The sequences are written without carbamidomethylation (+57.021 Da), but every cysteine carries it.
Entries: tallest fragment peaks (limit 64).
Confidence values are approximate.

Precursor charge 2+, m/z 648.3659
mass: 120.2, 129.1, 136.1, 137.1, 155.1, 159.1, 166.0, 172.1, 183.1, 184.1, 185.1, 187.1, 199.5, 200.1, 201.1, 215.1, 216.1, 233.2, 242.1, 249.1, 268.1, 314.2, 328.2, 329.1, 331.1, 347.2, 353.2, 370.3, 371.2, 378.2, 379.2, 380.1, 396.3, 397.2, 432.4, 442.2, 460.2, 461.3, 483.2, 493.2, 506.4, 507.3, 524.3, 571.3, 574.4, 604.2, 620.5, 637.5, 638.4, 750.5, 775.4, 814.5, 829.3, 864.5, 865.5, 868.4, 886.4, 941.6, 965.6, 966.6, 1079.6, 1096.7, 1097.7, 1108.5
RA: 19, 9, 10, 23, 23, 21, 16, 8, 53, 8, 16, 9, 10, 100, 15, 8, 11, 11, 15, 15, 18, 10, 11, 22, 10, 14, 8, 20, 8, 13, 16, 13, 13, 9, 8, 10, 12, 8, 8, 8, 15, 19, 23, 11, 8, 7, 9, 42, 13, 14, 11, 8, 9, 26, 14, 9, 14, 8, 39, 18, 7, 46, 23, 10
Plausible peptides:
1. AQMTNILQQIK[Label:13C(6)15N(2)] (confidence 99%)
Elemental formula: C49[13C]6H98N14[15N]2O17S | Calculated mass: 1294.7159 Da | Intensity explained: 55% | Bonds covered: 9 of 10 | Organism: Homo sapiens | Order not shown by the fragments: A1-Q2
Ions assigned:
- b(2), 200.1
- b(2)-17, 183.1
- y(9), 1096.7
- y(5), 637.5
- y(8), 965.6
- y(7), 864.5
- y(4), 524.3
- y(1), 155.1
- y(1)-18, 137.1
- y(9) isotope, 1097.7
- y(4)-17, 507.3
- y(8) isotope, 966.6
- y(2), 268.1
- y(3)-17, 379.2
- y(6), 750.5
- y(7) isotope, 865.5
- y(3), 396.3
- y(3)-18, 378.2
- y(5) isotope, 638.4
- b(3)-17, 314.2
- b(3), 331.1
- a(2), 172.1
- y(9)-17, 1079.6

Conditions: The sample under study is from Homo sapiens. Acquired on Orbitrap Fusion. Fragment tolerance: 0.5 m/z.